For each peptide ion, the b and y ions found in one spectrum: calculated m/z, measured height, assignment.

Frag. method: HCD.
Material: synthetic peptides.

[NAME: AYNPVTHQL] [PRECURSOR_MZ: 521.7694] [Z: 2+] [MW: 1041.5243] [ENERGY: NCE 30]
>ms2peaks
132.102 / 0.020 <y1>
235.108 / 0.380 <b2>
260.160 / 0.040 <y2>
347.698 / 0.230 <y6^2>
349.151 / 0.150 <b3>
397.219 / 0.150 <y3>
404.719 / 0.150 <y7^2>
498.267 / 0.200 <y4>
545.272 / 0.020 <b5>
597.336 / 0.090 <y5>
694.388 / 1.000 <y6>
808.431 / 0.390 <y7>
971.495 / 0.010 <y8>

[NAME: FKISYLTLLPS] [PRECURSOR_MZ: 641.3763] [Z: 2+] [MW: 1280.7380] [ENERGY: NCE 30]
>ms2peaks
203.103 / 1.000 <y2>
276.171 / 0.020 <b2>
316.187 / 0.040 <y3>
389.255 / 0.020 <b3>
639.350 / 0.010 <b5>
752.434 / 0.040 <b6>
853.482 / 0.050 <b7>
966.566 / 0.130 <b8>
1079.650 / 0.130 <b9>

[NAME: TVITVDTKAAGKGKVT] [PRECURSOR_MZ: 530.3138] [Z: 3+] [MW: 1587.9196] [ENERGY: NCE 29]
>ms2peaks
120.066 / 0.020 <y1>
201.123 / 0.510 <b2>
219.134 / 0.010 <y2>
314.207 / 0.050 <b3>
404.250 / 0.030 <y4>
415.255 / 0.020 <b4>
480.795 / 0.080 <y10^2>
529.298 / 0.050 <b11^2>
538.309 / 0.080 <y11^2>
587.843 / 0.180 <y12^2>
589.367 / 0.030 <y6>
629.350 / 0.030 <b6>
638.367 / 0.480 <y13^2>
660.404 / 0.030 <y7>
685.904 / 0.070 <b14^2>
694.909 / 1.000 <y14^2>
731.441 / 0.050 <y8>
744.443 / 0.020 <y15^2>
859.536 / 0.010 <y9>
960.584 / 0.010 <y10>
1075.611 / 0.020 <y11>

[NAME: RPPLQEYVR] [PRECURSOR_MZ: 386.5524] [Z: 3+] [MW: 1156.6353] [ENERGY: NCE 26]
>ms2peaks
175.119 / 0.210 <y1>
176.111 / 0.070 <b3^2>
219.129 / 0.030 <y3^2>
254.161 / 1.000 <b2>
274.187 / 0.130 <y2>
296.682 / 0.030 <b5^2>
351.214 / 0.060 <b3>
361.203 / 0.030 <b6^2>
437.251 / 0.390 <y3>
464.298 / 0.630 <b4>
566.293 / 0.790 <y4>
592.357 / 0.160 <b5>
694.352 / 0.370 <y5>
721.399 / 0.040 <b6>
807.436 / 0.030 <y6>

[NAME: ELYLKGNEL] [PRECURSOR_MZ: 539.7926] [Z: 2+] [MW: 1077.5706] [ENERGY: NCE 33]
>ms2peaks
132.102 / 0.570 <y1>
243.134 / 0.760 <b2>
261.145 / 0.040 <y2>
375.187 / 0.010 <y3>
406.197 / 0.120 <b3>
409.724 / 0.030 <b7^2>
418.729 / 0.020 <y7^2>
432.209 / 0.030 <y4>
519.281 / 0.020 <b4>
560.304 / 1.000 <y5>
673.388 / 0.690 <y6>
704.398 / 0.020 <b6>
818.441 / 0.130 <b7>
836.451 / 0.820 <y7>
947.483 / 0.060 <b8>
949.535 / 0.040 <y8>